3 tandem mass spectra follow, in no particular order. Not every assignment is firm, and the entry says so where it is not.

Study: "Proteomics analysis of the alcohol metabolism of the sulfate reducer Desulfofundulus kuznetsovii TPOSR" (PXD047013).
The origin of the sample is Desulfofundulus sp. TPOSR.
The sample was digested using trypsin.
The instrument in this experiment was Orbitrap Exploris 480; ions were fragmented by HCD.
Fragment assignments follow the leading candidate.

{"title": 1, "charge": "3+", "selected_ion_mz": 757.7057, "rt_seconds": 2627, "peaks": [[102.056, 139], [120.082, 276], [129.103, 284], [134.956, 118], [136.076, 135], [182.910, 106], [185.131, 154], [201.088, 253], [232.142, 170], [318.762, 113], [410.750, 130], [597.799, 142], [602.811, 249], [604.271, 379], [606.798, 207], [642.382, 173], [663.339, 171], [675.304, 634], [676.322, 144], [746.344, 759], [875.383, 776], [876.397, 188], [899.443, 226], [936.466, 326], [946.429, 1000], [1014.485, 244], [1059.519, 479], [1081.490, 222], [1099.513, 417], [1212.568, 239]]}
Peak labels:
m/z 232.14: y2 +GR
m/z 604.27: y5 +NEE
m/z 675.30: y6 +A
m/z 746.34: y7 +A
m/z 875.38: y8 +E
m/z 946.43: y9 +A
m/z 1059.52: y10 +L
m/z 1014.49: y20²⁺
m/z 1099.51: b12
m/z 1212.57: b13 +I
m/z 1081.49: b12-H2O
m/z 185.13: int LA
m/z 201.09: int AE
m/z 102.06: imm. E
Candidate peptides:
* GEGGQGVQSVAEILAEAANEEGR (45%)
* GEGGQGVQSVAEIIAEAANEEGR (45%)
The I/L forms fit the peaks equally well.

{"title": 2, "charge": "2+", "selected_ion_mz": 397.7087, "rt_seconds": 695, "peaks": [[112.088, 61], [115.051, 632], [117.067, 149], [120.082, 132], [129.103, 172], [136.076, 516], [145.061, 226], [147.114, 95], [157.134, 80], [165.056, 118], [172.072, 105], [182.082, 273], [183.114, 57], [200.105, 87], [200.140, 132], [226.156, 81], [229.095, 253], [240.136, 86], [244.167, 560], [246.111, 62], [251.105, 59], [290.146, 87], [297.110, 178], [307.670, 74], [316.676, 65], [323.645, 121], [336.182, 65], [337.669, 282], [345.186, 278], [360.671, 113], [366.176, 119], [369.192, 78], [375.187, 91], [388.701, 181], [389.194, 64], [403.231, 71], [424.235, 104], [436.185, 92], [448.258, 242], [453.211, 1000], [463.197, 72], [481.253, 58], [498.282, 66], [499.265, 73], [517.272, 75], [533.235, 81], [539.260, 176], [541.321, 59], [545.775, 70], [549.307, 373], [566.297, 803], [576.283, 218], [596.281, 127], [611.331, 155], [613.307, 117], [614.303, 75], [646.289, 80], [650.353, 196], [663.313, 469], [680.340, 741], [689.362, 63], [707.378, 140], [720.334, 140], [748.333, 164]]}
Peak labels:
m/z 147.11: y1 +K
m/z 244.17: y2 +P
m/z 448.26: y4 +GF
m/z 549.31: y5 +T
m/z 650.35: y6 +T
m/z 707.38: y7 +G
m/z 145.06: b2 +SG
m/z 246.11: b3 +T
m/z 129.10: y1-H2O
m/z 226.16: y2-H2O
m/z 316.68: y6-H2O²⁺
m/z 689.36: y7-H2O
m/z 345.19: y7-H2O²⁺
m/z 533.24: b6-H2O
m/z 117.07: a2
m/z 388.70: precursor-H2O²⁺
m/z 389.19: precursor-NH3²⁺
m/z 120.08: imm. F
Candidate peptides:
* SGTTGFPK (99%)
Error: +7.3 ppm | Share of listed intensity explained: 27% | Termini: one end was not made by the enzyme

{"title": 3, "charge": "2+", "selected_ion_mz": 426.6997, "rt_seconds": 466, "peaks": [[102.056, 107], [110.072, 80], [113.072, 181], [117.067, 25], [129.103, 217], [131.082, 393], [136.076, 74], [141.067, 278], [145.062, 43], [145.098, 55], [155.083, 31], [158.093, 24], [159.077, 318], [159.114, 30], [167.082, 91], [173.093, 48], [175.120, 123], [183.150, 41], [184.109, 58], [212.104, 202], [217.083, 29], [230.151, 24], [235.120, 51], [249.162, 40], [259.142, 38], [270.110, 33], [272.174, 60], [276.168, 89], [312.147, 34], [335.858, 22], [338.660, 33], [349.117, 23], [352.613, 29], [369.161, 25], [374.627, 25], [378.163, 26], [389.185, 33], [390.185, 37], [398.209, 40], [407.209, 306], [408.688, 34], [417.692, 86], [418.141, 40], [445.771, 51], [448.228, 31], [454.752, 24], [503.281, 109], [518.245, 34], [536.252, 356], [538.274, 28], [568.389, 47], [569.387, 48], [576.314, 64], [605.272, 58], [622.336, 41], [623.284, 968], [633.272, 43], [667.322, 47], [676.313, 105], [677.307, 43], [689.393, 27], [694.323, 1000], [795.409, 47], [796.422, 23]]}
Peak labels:
m/z 175.12: y1 +R
m/z 276.17: y2 +T
m/z 407.21: y3 +M
m/z 536.25: y4 +E
m/z 623.28: y5 +S
m/z 312.15: y5²⁺
m/z 694.32: y6 +A
m/z 159.08: b2 +GT
m/z 158.09: y1-NH3
m/z 259.14: y2-NH3
m/z 390.19: y3-NH3
m/z 518.25: y4-H2O
m/z 605.27: y5-H2O
m/z 676.31: y6-H2O
m/z 338.66: y6-H2O²⁺
m/z 389.19: y7-H2O²⁺
m/z 141.07: b2-H2O
m/z 212.10: b3-H2O
m/z 131.08: a2
m/z 417.69: precursor-H2O²⁺
m/z 145.10: int TA-CO
m/z 155.08: int TA-H2O
m/z 173.09: int TA
m/z 217.08: int SE
m/z 102.06: imm. E
Candidate peptides:
* GTASEMTR (99%)
Error: +4.8 ppm | Share of listed intensity explained: 71% | Source protein: Iron-containing alcohol dehydrogenase (GFC01_00315, A0A6N7IMC2) | Termini: one end was not made by the enzyme